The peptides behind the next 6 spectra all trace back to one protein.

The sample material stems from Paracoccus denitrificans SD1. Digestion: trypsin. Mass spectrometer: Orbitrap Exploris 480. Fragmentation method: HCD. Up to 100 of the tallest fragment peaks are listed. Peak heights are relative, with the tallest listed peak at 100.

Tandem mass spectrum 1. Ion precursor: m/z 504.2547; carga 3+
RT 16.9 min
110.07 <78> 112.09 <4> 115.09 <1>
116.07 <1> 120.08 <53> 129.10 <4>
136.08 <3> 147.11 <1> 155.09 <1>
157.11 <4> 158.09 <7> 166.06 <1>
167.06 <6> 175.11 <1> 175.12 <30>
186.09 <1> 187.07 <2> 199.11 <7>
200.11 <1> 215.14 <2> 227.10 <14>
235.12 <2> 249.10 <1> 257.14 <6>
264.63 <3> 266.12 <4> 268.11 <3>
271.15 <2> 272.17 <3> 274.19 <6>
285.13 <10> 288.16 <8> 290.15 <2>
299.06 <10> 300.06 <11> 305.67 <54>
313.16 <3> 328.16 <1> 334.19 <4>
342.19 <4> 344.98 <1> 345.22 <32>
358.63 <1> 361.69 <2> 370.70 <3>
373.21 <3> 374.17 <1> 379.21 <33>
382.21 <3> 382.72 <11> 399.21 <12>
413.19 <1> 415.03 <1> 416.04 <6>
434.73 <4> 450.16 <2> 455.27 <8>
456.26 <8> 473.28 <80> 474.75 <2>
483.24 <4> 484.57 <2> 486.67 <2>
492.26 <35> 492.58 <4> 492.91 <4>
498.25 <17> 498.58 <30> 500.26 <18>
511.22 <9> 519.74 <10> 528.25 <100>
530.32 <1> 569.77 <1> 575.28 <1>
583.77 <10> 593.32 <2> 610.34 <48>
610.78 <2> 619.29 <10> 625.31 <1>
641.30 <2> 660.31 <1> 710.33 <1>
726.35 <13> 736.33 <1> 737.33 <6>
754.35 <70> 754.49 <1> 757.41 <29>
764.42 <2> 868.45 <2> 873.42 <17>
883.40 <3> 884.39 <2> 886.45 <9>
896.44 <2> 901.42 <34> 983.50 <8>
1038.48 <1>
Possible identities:
- RNAGEPEFHQAVR [confident, 99%]
Interpreted peaks: {"110.07": "Imm-H", "112.09": "Imm-R-17", "120.08": "Imm-F", "157.11": "y1-18", "158.09": "y1-17", "175.12": "y1", "186.09": "int. NA", "187.07": "int. GE", "199.11": "int. EP-28", "200.11": "b4^2", "227.10": "int. EP", "257.14": "int. FH-28", "264.63": "b5^2", "266.12": "int. HQ", "271.15": "b2", "274.19": "y2", "285.13": "int. FH", "305.67": "y5^2", "313.16": "b6^2", "342.19": "b3", "345.22": "y3", "370.70": "y6-17^2", "374.17": "int. PEF", "379.21": "y6^2", "399.21": "b4", "413.19": "int. FHQ", "434.73": "y7-18^2", "455.27": "y4-18", "456.26": "y4-17", "473.28": "y4", "492.26": "y8^2", "498.25": "precursor-18^3", "498.58": "precursor-17^3", "500.26": "a5", "511.22": "b5-17", "519.74": "b9^2", "528.25": "b5", "583.77": "b10^2", "593.32": "y5-17", "610.34": "y5", "610.78": "b11-17^2", "619.29": "b11^2", "625.31": "b6", "660.31": "b12-17^2", "710.33": "int. PEFHQA", "726.35": "a7", "736.33": "b7-18", "754.35": "b7", "757.41": "y6", "868.45": "y7-18", "873.42": "a8", "883.40": "b8-18", "884.39": "b8-17", "886.45": "y7", "901.42": "b8", "983.50": "y8", "1038.48": "b9"}

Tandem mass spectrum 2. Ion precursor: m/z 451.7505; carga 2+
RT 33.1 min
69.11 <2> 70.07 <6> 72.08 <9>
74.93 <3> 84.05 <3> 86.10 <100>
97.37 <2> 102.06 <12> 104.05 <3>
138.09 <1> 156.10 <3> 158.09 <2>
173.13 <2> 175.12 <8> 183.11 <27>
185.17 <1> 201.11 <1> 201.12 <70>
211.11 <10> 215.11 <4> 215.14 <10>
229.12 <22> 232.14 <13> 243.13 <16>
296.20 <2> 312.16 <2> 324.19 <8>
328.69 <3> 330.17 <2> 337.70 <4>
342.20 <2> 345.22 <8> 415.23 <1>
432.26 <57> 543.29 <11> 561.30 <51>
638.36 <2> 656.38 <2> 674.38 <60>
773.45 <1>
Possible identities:
- EVLESLGR [confident, 99%]
Interpreted peaks: {"72.08": "Imm-V", "84.05": "Imm-E-18", "86.10": "Imm-L/I", "102.06": "a1", "158.09": "y1-17", "175.12": "y1", "201.12": "a2", "211.11": "b2-18", "215.11": "y2-17", "215.14": "int. LE-28", "229.12": "b2", "232.14": "y2", "243.13": "int. LE", "312.16": "int. LES-18", "324.19": "b3-18", "328.69": "y6-18^2", "330.17": "int. LES", "337.70": "y6^2", "342.20": "b3", "345.22": "y3", "415.23": "y4-17", "432.26": "y4", "543.29": "y5-18", "561.30": "y5", "656.38": "y6-18", "674.38": "y6", "773.45": "y7"}

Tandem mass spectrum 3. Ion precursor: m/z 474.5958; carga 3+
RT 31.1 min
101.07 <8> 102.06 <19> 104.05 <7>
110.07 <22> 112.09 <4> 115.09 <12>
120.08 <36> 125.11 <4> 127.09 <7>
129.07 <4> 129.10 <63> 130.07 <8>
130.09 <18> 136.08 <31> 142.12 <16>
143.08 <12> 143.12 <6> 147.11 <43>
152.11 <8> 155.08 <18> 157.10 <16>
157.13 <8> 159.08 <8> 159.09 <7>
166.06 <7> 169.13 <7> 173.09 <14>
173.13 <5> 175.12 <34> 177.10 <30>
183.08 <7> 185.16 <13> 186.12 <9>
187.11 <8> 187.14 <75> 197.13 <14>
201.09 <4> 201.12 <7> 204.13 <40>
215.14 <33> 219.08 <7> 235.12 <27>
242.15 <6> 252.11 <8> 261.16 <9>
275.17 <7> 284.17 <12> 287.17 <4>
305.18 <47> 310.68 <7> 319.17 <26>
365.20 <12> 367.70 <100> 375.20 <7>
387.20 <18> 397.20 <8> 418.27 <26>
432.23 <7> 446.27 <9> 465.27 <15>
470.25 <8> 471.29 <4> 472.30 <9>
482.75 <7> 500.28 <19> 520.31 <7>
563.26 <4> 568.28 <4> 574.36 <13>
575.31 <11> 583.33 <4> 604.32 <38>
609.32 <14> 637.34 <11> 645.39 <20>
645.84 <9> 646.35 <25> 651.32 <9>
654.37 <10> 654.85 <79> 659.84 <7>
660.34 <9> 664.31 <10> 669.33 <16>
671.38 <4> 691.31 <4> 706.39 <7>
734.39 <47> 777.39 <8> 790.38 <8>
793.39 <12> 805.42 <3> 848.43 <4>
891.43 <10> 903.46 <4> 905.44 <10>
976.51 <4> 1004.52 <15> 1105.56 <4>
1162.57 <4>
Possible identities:
- LTNRYEAGVLTGK [confident, 99%]
Interpreted peaks: {"102.06": "Imm-E", "112.09": "Imm-R-17", "129.10": "y1-18", "130.09": "y1-17", "136.08": "Imm-Y", "147.11": "y1", "186.12": "y2-18", "187.11": "y2-17", "187.14": "a2", "197.13": "b2-18", "201.12": "y4-17^2", "204.13": "y2", "215.14": "b2", "287.17": "y3-18", "305.18": "y3", "418.27": "y4", "563.26": "int. NRYE", "574.36": "y6", "604.32": "y11^2", "645.39": "y7", "645.84": "y12-18^2", "654.85": "y12^2", "777.39": "b6", "848.43": "b7", "905.44": "b8", "1004.52": "b9"}
Further peaks fit a co-eluting peptide: ANRPETVALWHK (3+, m/z 474.59): y2 284.17, y3 470.25, b5 568.28, y4 583.33, y5 654.37, b6 669.33

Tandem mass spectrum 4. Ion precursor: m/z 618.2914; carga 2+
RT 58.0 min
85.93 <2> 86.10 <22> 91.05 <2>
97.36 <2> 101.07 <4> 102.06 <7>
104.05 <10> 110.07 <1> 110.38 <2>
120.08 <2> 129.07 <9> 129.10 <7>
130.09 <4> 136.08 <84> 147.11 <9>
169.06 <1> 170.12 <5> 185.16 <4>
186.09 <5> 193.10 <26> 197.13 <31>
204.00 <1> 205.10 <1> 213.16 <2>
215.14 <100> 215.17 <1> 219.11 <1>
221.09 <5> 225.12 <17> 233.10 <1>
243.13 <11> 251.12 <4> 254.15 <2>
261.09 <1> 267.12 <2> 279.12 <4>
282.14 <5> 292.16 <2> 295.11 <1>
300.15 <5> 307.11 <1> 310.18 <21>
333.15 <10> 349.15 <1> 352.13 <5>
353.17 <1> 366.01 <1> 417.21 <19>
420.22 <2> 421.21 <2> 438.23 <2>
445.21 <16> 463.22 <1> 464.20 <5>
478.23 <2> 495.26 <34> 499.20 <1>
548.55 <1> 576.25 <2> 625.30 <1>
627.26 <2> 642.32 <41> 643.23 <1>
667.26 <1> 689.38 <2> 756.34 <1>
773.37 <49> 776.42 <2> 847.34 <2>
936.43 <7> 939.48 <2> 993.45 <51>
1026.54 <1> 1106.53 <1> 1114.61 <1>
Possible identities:
- EIGYMFGQYK [confident, 99%]
Interpreted peaks: {"86.10": "Imm-L/I", "101.07": "Imm-Q", "102.06": "a1", "104.05": "Imm-M", "120.08": "Imm-F", "129.10": "y1-18", "130.09": "y1-17", "136.08": "Imm-Y", "147.11": "y1", "186.09": "int. GQ", "193.10": "int. GY-28", "205.10": "int. FG", "215.14": "a2", "221.09": "int. GY", "225.12": "b2-18", "243.13": "b2", "251.12": "int. MF-28", "267.12": "int. YM-28", "279.12": "int. MF", "282.14": "b3-18", "292.16": "y2-18", "295.11": "int. YM", "300.15": "b3", "310.18": "y2", "333.15": "int. FGQ", "349.15": "int. GQY", "352.13": "int. GYM", "420.22": "y3-18", "421.21": "y3-17", "438.23": "y3", "445.21": "b4-18", "463.22": "b4", "464.20": "int. MFGQ", "478.23": "y4-17", "495.26": "y4", "499.20": "int. GYMF", "576.25": "b5-18", "625.30": "y5-17", "642.32": "y5", "756.34": "y6-17", "773.37": "y6", "936.43": "y7", "993.45": "y8", "1106.53": "y9"}

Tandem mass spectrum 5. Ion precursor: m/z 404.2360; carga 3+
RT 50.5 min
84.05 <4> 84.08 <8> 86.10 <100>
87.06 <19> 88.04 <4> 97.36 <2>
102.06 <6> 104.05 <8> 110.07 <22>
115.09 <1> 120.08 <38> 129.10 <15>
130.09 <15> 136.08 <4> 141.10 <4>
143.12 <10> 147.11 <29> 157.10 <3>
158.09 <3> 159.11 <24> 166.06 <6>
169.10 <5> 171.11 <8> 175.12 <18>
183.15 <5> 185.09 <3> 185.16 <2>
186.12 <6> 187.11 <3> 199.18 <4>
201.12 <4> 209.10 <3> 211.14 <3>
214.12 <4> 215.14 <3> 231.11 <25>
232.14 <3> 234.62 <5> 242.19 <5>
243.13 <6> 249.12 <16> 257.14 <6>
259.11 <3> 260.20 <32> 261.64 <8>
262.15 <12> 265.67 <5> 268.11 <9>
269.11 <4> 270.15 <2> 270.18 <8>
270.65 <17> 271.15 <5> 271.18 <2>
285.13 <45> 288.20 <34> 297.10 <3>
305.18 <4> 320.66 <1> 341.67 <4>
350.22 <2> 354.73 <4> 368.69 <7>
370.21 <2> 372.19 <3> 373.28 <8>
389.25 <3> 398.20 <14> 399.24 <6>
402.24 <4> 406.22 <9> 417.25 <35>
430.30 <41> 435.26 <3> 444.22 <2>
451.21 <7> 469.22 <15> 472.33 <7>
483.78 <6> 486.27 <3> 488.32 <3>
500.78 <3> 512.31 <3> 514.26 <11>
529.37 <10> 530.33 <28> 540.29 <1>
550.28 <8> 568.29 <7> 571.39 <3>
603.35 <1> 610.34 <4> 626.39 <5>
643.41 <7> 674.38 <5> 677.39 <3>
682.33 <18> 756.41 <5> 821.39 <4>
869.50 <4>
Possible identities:
- FHPSVNVGIIK [confident, 99%]
Interpreted peaks: {"84.08": "Imm-K-17", "86.10": "Imm-L/I", "87.06": "Imm-N", "110.07": "Imm-H", "120.08": "Imm-F", "129.10": "y1-18", "130.09": "y1-17", "143.12": "int. GI-28", "147.11": "y1", "157.10": "int. VG", "159.11": "int. SV-28", "169.10": "int. SV-18", "171.11": "int. GI", "185.09": "int. PS", "186.12": "int. VN-28", "187.11": "int. SV", "214.12": "int. VN", "242.19": "y2-18", "257.14": "a2", "260.20": "y2", "270.18": "int. VGI", "285.13": "b2", "341.67": "b6^2", "370.21": "int. VNVG", "373.28": "y3", "398.20": "int. PSVN", "430.30": "y4", "451.21": "b4-18", "469.22": "b4", "529.37": "y5", "540.29": "a5", "550.28": "b5-18", "568.29": "b5", "626.39": "y6-17", "643.41": "y6", "682.33": "b6", "821.39": "b8-17"}

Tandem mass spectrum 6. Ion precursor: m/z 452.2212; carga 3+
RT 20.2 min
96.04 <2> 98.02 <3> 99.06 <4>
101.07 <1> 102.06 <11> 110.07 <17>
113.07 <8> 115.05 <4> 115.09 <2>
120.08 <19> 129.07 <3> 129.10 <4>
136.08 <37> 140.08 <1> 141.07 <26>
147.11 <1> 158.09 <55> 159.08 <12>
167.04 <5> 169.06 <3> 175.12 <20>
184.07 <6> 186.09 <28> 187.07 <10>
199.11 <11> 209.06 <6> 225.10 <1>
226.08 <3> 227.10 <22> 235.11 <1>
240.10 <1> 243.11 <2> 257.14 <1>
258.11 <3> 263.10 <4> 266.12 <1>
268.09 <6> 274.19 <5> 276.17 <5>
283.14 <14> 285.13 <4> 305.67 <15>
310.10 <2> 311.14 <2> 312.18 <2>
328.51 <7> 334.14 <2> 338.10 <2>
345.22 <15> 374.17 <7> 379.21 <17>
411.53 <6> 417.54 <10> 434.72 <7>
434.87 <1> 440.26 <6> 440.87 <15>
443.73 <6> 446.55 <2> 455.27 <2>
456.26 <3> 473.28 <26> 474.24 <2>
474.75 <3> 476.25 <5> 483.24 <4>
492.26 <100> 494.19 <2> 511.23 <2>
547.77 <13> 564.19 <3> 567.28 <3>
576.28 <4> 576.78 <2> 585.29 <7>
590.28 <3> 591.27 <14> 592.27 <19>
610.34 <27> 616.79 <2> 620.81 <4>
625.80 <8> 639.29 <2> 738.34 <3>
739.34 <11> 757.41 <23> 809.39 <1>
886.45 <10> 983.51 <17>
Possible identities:
- NAGEPEFHQAVR [confident, 99%]
Interpreted peaks: {"101.07": "Imm-Q", "102.06": "Imm-E", "110.07": "Imm-H", "120.08": "Imm-F", "129.07": "int. AG", "158.09": "a2", "159.08": "int. GE-28", "169.06": "b2-17", "175.12": "y1", "186.09": "b2", "187.07": "int. GE", "199.11": "int. EP-28", "225.10": "b3-18", "226.08": "b3-17", "227.10": "int. EP", "240.10": "int. AGE-18", "243.11": "b3", "258.11": "int. AGE", "266.12": "int. HQ", "274.19": "y2", "305.67": "y5^2", "345.22": "y3", "374.17": "int. PEF", "379.21": "y6^2", "434.72": "y7-18^2", "443.73": "y7^2", "446.55": "precursor-17^3", "455.27": "y4-18", "456.26": "y4-17", "473.28": "y4", "492.26": "y8^2", "511.23": "int. PEFH", "547.77": "y9-18^2", "576.28": "y10-18^2", "576.78": "y10-17^2", "585.29": "y10^2", "610.34": "y5", "620.81": "y11^2", "639.29": "int. PEFHQ", "757.41": "y6", "886.45": "y7", "983.51": "y8"}

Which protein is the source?
Glutamate dehydrogenase (Pden_3872, A1B8U4).

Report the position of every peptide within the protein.
RNAGEPEFHQAVR (18-30), NAGEPEFHQAVR (19-30), EVLESLGR (31-38), FHPSVNVGIIK (98-108), EIGYMFGQYK (176-185), LTNRYEAGVLTGK (187-199).

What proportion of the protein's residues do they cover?
Together they cover 55 out of 453 residues (12%).